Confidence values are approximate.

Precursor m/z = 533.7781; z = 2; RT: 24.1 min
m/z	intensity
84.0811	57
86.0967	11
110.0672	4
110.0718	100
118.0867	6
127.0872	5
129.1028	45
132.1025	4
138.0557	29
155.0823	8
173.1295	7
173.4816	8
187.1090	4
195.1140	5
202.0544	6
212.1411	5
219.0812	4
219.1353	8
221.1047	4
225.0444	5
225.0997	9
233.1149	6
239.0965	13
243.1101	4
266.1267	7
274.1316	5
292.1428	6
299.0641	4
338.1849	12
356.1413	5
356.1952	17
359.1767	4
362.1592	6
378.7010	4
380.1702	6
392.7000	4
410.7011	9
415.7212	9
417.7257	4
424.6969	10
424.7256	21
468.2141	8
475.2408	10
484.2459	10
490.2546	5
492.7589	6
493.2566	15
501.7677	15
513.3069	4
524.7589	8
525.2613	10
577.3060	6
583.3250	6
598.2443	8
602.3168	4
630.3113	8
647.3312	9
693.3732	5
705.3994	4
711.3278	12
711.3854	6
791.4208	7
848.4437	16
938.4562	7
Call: KM[Oxidation]TSLKEDV (0.90)
Formula: C44H79N11O17S
Intensity explained: 23%
Backbone bonds with an ion: 6 of 8
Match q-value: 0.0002
Protein's organism: Homo sapiens
Residues the ladder does not order: T3-L5
Assigned peaks:
84.0811	57	immonium K-NH3
86.0967	11	immonium L/I
110.0672	4	?
110.0718	100	?
118.0867	6	y1
127.0872	5	?
129.1028	45	?
132.1025	4	?
138.0557	29	?
155.0823	8	?
173.1295	7	?
173.4816	8	?
187.1090	4	?
195.1140	5	?
202.0544	6	?
212.1411	5	b2-CH4SO
219.0812	4	?
219.1353	8	?
221.1047	4	?
225.0444	5	?
225.0997	9	?
233.1149	6	y2
239.0965	13	?
243.1101	4	?
266.1267	7	?
274.1316	5	?
292.1428	6	?
299.0641	4	?
338.1849	12	?
356.1413	5	?
356.1952	17	?
359.1767	4	b3-H2O
362.1592	6	y3
378.7010	4	?
380.1702	6	?
392.7000	4	?
410.7011	9	?
415.7212	9	?
417.7257	4	b7++
424.6969	10	?
424.7256	21	?
468.2141	8	?
475.2408	10	b8++
484.2459	10	?
490.2546	5	y4
492.7589	6	?
493.2566	15	?
501.7677	15	?
513.3069	4	b5-CH4SO
524.7589	8	?
525.2613	10	prec-NH3++
577.3060	6	b5
583.3250	6	?
598.2443	8	?
602.3168	4	?
630.3113	8	?
647.3312	9	?
693.3732	5	?
705.3994	4	b6
711.3278	12	?
711.3854	6	?
791.4208	7	y7
848.4437	16	?
938.4562	7	y8

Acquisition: The sample was sourced from Homo sapiens. Conditions of this sample: run type: fraction series; strain: SK-N-MC expressing HLA-A*02:01; material: cells; health: Ewing sarcoma; treatment: interferon gamma; dose: 100 IU/mL; time: 24 h; extract: HLA class I peptides (bb7.2 immunoprecipitation); fraction: 3. Proteolytic digestion was not part of the sample preparation. Instrument and fragmentation method: Orbitrap Fusion, HCD.